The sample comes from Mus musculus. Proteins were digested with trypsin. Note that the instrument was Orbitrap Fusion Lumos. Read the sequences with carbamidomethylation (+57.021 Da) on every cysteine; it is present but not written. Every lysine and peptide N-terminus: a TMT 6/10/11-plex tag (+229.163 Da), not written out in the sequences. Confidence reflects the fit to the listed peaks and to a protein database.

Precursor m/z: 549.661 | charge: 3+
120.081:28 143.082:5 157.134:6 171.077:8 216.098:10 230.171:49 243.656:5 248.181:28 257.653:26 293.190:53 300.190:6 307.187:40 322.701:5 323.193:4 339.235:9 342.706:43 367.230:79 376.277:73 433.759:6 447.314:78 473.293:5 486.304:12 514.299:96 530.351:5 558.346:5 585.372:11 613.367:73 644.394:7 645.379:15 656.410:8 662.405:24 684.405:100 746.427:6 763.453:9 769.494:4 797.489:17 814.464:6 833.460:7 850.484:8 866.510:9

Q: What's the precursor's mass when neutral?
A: 1645.961 Da, from (m/z − 1.00728) × 3.

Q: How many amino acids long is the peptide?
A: It has 11 residues.

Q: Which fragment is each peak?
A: b4 at 684.405, b2 at 514.299, b1 at 367.230, y2 at 447.314, b3 at 613.367, y1 at 376.277, cleaved tag at 230.171, b4 2+ at 342.706, b3 2+ at 307.187, imm. F at 120.081, b2 2+ at 257.653, y4 at 662.405, b5 at 797.489, y4-NH3 at 645.379, a2 at 486.304, a3 at 585.372, internal TN at 216.098, a1 at 339.235, b6-H2O at 866.510, y5 at 763.453, y6 at 850.484, a4 at 656.410, y6-NH3 at 833.460, y4-H2O at 644.394, y5-NH3 at 746.427, b6-H2O 2+ at 433.759, y3-H2O at 530.351, y4-H2O 2+ at 322.701, y4-NH3 2+ at 323.193, a5 at 769.494

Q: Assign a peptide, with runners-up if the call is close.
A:
- HFVALSTNTAK - high, 99%

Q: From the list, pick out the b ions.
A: b1, b2, b3, b4 and b5.

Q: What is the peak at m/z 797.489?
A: The signal at m/z 797.489 corresponds to b5, namely the first 5 residues (HFVAL), charge 1+.